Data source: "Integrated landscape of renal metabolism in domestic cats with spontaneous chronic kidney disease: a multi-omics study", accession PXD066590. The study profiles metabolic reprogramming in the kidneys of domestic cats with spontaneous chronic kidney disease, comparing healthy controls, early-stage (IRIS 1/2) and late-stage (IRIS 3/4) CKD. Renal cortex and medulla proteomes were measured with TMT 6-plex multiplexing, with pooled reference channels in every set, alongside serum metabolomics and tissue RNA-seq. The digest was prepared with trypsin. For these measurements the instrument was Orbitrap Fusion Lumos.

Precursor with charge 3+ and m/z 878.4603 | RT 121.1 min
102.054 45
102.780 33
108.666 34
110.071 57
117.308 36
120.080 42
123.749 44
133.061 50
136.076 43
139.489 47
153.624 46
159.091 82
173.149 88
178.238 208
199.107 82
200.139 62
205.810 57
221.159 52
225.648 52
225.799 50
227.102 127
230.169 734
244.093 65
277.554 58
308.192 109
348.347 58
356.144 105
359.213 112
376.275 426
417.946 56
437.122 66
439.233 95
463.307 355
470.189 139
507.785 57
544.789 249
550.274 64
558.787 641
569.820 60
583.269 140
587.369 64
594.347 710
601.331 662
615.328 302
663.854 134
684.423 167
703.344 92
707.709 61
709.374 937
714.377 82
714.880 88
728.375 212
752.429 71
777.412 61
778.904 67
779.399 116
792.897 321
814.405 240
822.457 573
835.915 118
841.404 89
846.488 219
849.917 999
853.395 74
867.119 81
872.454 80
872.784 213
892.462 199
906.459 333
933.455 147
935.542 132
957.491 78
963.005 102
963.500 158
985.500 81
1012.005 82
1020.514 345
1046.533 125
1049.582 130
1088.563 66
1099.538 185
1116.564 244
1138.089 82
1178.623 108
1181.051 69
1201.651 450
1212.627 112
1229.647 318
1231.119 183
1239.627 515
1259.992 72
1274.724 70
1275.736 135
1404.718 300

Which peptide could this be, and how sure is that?
(tmt)-ELMRENNIPEENLIDMSK(tmt)
Match confidence: 99%
Not ruled out: nothing close

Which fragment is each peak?
102.054	E immonium
199.107	internal PE-CO
227.102	internal PE
230.169	tag ion
244.093	internal EN
356.144	internal PEE
359.213	b1
376.275	y1
463.307	y2
470.189	internal PEEN
550.274	b7-NH3^2+
558.787	b7^2+
583.269	internal PEENL
594.347	y3
615.328	b8^2+
663.854	b9^2+
709.374	y4
728.375	b10^2+
792.897	b11^2+
822.457	y5
841.404	b12-NH3^2+
849.917	b12^2+
872.454	prec-H2O^3+
872.784	prec-NH3^3+
906.459	b13^2+
935.542	y6
963.005	b14^2+
963.500	b14^2+ 13C
985.500	b6-NH3
1012.005	b15-NH3^2+
1020.514	b15^2+
1049.582	y7
1088.563	a7
1099.538	b7-NH3
1116.564	b7
1138.089	y17^2+
1178.623	y8
1201.651	a8
1212.627	b8-NH3
1229.647	b8
1404.718	y10
Likely also present: (tmt)-DGDSVMVLPTIPEDEAK(tmt)K(tmt)/3 at m/z 877.82, with b5 703.344, b7 933.455, b8 1046.533, y7 1274.724